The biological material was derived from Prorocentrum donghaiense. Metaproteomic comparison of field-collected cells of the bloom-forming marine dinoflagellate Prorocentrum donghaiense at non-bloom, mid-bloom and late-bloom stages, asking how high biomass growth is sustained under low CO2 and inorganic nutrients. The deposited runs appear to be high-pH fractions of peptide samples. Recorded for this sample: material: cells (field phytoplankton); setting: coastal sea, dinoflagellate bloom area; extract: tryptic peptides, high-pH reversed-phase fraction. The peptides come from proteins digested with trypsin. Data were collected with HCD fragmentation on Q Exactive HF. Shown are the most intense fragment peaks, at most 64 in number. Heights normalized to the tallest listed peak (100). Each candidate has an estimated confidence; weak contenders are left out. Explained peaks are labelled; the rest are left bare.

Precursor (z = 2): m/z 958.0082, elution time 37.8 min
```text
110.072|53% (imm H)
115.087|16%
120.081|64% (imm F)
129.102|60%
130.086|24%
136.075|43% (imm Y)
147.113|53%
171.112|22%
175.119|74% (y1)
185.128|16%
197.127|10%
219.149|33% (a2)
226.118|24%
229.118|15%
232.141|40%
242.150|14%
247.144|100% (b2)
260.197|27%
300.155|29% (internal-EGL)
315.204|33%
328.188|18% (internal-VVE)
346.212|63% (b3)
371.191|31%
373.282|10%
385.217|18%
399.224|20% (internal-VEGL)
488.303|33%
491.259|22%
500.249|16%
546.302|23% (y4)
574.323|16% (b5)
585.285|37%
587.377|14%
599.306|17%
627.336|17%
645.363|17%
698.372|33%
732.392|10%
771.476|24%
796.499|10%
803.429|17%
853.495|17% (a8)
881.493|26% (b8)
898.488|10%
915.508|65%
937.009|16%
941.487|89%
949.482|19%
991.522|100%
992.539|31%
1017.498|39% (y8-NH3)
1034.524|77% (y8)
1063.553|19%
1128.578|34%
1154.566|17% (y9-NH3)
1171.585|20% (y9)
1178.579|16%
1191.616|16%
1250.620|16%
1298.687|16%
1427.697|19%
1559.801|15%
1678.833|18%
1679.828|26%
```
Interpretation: VFVVEGLHPIYDEK(carb)AR
P(correct): 0.35